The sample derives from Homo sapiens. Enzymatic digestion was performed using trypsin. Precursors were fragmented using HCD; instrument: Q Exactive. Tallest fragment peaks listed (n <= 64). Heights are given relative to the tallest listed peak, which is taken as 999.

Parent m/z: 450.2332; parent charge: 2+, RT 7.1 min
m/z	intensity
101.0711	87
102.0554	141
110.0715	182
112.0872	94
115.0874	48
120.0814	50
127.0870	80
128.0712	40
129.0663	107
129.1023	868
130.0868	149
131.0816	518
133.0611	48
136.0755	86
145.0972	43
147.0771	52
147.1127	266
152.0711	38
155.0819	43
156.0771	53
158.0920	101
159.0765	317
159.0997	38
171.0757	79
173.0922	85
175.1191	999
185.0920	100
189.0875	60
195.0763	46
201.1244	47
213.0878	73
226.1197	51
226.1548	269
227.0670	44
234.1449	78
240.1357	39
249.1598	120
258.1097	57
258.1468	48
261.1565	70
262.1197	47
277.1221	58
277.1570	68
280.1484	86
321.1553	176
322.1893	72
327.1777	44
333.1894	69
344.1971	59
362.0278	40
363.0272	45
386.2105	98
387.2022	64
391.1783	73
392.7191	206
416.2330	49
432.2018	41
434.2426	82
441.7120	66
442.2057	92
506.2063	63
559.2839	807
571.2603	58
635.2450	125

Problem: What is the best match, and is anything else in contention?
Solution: DPKPEASR [0.90]

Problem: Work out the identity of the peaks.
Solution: 102.06 (imm(E)) | 112.09 (imm(R-NH3)) | 158.09 (y1-NH3) | 175.12 (y1) | 185.09 (a2) | 195.08 (b2-H2O) | 213.09 (b2) | 280.15 (y5++) | 333.19 (y3) | 344.20 (y6++) | 392.72 (y7++) | 559.28 (y5)

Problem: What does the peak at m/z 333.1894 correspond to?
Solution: Identity of m/z 333.1894: y3 - the last 3 residues (ASR), charge 1+.